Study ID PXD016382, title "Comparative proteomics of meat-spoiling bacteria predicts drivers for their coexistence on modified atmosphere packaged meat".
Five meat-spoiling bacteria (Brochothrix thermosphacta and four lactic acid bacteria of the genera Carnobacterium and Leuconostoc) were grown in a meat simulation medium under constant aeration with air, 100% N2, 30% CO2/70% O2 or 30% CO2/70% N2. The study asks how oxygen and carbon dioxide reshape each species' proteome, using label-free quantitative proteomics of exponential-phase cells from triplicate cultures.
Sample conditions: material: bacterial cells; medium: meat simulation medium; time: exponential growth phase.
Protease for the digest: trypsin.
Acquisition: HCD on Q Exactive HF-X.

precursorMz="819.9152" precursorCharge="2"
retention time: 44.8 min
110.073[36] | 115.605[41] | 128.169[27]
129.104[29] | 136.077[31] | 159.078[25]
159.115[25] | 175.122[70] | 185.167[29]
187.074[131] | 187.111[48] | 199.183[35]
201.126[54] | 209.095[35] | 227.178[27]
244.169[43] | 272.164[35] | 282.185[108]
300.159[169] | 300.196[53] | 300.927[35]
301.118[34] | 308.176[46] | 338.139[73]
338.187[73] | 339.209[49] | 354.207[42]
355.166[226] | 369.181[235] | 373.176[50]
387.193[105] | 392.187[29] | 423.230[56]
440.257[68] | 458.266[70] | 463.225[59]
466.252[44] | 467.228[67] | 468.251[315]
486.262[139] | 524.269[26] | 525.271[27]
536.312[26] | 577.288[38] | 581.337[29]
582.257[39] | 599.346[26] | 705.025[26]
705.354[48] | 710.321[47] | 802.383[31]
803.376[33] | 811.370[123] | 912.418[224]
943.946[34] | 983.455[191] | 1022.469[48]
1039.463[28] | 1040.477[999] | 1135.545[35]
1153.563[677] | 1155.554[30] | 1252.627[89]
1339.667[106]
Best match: GEISVIGATTQDEYR
Probability: 60%
Other candidates: GELSVIGATTQDEYR [35%]
These differ only by I and L, which have the same mass.
Observed mass: 1637.816 Da
Peaks accounted for under the best match: 175.122 = y1; 338.187 = y2; 467.228 = y3; 582.257 = y4; 710.321 = y5; 811.370 = y6; 912.418 = y7; 983.455 = y8; 1040.477 = y9; 1153.563 = y10; 577.288 = y10 2+; 1252.627 = y11; 1339.667 = y12; 187.074 = b2; 300.159 = b3; 387.193 = b4; 486.262 = b5; 599.346 = b6; 1022.469 = y9-H2O; 1135.545 = y10-H2O; 369.181 = b4-H2O; 468.251 = b5-H2O; 581.337 = b6-H2O; 159.078 = a2; 272.164 = a3; 458.266 = a5; 159.115 = int SV-CO; 187.111 = int SV; 201.126 = int IS; 282.185 = int ISV-H2O; 300.196 = int ISV; 136.077 = immonium Y